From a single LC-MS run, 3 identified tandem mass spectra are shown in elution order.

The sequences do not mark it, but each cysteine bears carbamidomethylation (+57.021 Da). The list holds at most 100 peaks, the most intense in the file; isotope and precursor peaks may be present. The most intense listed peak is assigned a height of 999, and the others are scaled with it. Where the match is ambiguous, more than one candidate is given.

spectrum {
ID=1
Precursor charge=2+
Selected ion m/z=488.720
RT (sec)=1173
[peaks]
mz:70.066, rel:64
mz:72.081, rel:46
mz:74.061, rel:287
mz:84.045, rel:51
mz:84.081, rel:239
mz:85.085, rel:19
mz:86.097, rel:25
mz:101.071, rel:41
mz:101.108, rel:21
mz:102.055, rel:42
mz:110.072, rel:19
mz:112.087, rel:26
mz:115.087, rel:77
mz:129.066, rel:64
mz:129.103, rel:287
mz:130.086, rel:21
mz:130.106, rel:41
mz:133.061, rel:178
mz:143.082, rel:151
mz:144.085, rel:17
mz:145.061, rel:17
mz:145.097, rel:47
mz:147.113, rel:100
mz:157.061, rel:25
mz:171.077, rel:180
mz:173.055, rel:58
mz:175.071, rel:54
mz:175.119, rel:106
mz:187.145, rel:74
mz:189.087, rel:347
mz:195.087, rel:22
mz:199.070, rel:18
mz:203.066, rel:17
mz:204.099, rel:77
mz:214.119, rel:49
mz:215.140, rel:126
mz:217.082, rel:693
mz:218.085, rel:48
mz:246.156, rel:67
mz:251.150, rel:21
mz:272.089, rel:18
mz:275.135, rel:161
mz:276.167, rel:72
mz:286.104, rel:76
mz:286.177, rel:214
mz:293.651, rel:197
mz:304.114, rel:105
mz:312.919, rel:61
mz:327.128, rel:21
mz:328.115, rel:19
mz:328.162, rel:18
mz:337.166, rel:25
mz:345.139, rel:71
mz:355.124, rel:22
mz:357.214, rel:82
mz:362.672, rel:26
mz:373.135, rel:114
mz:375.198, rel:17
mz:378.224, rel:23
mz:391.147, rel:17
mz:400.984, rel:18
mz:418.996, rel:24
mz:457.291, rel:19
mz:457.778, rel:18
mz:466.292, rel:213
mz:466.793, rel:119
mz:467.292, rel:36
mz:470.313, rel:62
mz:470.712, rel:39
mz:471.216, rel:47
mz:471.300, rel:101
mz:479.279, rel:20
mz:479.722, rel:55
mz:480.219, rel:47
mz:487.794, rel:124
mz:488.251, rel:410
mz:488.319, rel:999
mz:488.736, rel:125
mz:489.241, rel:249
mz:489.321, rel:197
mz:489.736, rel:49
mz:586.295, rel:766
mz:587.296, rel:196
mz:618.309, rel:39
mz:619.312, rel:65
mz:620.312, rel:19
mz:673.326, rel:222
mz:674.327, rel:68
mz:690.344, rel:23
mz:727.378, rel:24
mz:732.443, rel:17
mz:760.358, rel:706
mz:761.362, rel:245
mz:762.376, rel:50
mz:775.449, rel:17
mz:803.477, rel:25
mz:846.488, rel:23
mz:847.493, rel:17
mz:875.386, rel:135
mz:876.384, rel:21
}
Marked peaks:
- y1 +R, 175.119
- y2 +A, 246.156
- y3 +Q(+0.98), 375.198
- y5 +PN, 586.295
- y5++, 293.651
- y6 +S, 673.326
- y6++, 337.166
- y7 +S, 760.358
- y8 +D, 875.386
- b2 +TD, 217.082
- b3 +S, 304.114
- b4 +S, 391.147
- y6-H2O++, 328.162
- b2-H2O, 199.070
- b3-H2O, 286.104
- b4-H2O, 373.135
- a1, 74.061
- a2, 189.087
- int SS-H2O, 157.061
- int SS, 175.071
- int DS, 203.066
- imm. P, 70.066
- imm. R-NH3, 112.087
- b2 13C, 218.085
- y5 13C, 587.296
- y6 13C, 674.327
- y7 13C, 761.362
- y8 13C, 876.384
Suggested sequence: TDSSPNQ(+0.98)AR
Conf.: 95%
Formula: C37H61N13O18 | Backbone bonds with an ion: 7 of 8 | Observed mass: 975.425 Da | Residues the ladder does not order: P5-N6

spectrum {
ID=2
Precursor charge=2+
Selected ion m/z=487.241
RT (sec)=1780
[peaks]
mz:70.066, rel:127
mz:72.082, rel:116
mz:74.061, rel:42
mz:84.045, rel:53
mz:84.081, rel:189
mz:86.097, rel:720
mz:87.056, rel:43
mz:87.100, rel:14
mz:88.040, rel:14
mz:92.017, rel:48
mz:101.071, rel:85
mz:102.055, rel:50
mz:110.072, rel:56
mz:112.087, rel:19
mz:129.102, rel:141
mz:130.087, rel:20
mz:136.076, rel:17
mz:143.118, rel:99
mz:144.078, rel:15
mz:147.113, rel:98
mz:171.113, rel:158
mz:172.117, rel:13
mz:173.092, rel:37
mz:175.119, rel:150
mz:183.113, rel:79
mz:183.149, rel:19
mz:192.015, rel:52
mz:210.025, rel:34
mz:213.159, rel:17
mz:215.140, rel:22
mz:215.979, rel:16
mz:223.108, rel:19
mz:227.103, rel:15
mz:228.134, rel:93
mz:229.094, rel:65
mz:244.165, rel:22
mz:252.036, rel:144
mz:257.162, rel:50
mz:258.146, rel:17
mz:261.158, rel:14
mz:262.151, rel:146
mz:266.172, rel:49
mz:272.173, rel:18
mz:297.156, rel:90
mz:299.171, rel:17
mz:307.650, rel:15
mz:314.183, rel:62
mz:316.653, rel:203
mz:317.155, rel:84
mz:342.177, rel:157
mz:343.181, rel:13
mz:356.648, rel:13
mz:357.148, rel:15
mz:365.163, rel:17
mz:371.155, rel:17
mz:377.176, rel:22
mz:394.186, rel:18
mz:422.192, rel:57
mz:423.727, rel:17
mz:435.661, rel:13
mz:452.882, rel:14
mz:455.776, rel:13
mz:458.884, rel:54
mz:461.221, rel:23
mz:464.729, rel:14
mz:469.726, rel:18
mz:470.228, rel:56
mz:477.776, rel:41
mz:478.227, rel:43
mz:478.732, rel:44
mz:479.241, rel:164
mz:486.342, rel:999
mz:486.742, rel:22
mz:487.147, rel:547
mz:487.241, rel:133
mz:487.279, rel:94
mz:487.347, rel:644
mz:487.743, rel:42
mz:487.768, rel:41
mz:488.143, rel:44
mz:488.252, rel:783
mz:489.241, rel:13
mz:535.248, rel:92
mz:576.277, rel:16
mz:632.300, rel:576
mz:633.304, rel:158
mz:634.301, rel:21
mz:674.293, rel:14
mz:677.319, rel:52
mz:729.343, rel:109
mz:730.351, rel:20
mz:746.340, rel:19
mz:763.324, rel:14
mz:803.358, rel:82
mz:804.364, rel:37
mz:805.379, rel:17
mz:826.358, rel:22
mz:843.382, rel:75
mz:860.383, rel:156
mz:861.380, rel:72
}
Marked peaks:
- y1 +R, 175.119
- y2 +S, 262.151
- y3 +N(+0.98), 377.176
- y4 +T, 478.227
- y5 +G, 535.248
- y6 +P, 632.300
- y6++, 316.653
- y7 +N, 746.340
- y8 +G, 803.358
- y9 +G, 860.383
- b2 +LG, 171.113
- b3 +G, 228.134
- b4 +N, 342.177
- y6-H2O++, 307.650
- y7-NH3++, 365.163
- a2, 143.118
- a4, 314.183
- precursor-NH3++, 478.732
- precursor++, 487.241
- int GGN, 229.094
- int PGTN(+0.98), 371.155
- imm. P, 70.066
- imm. T, 74.061
- imm. L/I, 86.097
- imm. N, 87.056
- imm. R-NH3, 112.087
- imm. L/I 13C, 87.100
- b2 13C, 172.117
- y6++ 13C, 317.155
- b4 13C, 343.181
- precursor++ 13C, 487.743
- y6 13C, 633.304
- y6 13C2, 634.301
- y8 13C, 804.364
- y9 13C, 861.380
Suggested sequence: LGGNPGTN(+0.98)SR
Conf.: 99%
Formula: C38H64N14O16 | Backbone bonds with an ion: 9 of 9 | Observed mass: 972.467 Da | Residues the ladder does not order: none

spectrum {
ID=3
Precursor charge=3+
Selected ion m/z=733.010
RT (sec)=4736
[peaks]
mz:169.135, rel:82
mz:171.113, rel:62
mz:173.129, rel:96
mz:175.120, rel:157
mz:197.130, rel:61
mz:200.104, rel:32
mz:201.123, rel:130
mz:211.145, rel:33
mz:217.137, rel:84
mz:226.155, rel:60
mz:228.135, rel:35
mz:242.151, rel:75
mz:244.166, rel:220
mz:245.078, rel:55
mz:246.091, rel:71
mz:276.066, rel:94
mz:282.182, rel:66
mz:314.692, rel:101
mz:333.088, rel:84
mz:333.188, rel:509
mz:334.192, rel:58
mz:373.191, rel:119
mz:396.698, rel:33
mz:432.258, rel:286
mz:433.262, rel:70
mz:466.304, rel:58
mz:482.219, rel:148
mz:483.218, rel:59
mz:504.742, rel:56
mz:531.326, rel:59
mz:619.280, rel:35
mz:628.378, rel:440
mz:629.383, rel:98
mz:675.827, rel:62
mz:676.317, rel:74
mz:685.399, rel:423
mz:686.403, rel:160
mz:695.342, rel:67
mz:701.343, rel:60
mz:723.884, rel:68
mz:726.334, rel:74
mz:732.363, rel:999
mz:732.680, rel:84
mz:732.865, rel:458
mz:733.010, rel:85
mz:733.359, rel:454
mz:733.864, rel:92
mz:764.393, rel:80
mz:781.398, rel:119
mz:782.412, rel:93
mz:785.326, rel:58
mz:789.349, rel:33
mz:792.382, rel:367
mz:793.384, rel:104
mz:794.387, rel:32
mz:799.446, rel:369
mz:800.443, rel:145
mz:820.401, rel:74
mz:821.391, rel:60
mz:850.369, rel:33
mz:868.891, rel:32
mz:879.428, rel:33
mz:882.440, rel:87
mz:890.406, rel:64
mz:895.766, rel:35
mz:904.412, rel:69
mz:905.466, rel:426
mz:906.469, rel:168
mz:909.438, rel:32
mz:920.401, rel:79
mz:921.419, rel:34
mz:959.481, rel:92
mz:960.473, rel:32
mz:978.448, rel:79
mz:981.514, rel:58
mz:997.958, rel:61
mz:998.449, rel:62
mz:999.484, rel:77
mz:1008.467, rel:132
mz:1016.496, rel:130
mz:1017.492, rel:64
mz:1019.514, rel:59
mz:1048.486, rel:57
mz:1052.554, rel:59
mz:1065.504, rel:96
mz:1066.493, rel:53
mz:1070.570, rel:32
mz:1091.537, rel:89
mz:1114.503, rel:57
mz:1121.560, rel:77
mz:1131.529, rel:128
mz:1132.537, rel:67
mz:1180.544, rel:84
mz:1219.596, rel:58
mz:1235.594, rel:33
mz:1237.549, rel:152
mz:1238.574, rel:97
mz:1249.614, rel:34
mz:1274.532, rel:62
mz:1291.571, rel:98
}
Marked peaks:
- y1 +R, 175.120
- y3 +GT, 333.188
- y4 +V, 432.258
- y5 +V, 531.326
- y6 +P, 628.378
- y6++, 314.692
- y7 +G, 685.399
- y8 +N, 799.446
- y9 +C, 959.481
- y10 +G, 1016.496
- y11 +D, 1131.529
- y12 +C, 1291.571
- b2 +NM, 246.091
- b4 +VH, 482.219
- b7 +PNV, 792.382
- b7++, 396.698
- b8 +I, 905.466
- b9 +C, 1065.504
- b10 +D, 1180.544
- b11 +G, 1237.549
- b11++, 619.280
- y8-NH3, 782.412
- y10-NH3, 999.484
- y11-NH3, 1114.503
- y12-NH3, 1274.532
- b9-NH3, 1048.486
- a7, 764.393
- precursor+++, 732.680
- int PV-CO, 169.135
- int PV, 197.130
- int CD, 276.066
- int CDG, 333.088
- int VIC, 373.191
- y3 13C, 334.192
- y4 13C, 433.262
- b4 13C, 483.218
- y6 13C, 629.383
- y7 13C, 686.403
- precursor+++ 13C, 733.010
- b7 13C, 793.384
- b7 13C2, 794.387
- y8 13C, 800.443
- b8 13C, 906.469
- y10 13C, 1017.492
- y11 13C, 1132.537
Suggested sequence: NMVHPNVICDGCNGPVVGTR via the M+1 peak
Conf.: 90%
Formula: C89H146N30O29S3 | Backbone bonds with an ion: 14 of 19 | Observed mass: 2196.008 Da (M+1 peak) | Residues the ladder does not order: N1-M2, V3-H4, P5-V7, G18-T19

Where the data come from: Species: Homo sapiens. Fragmentation was carried out by HCD.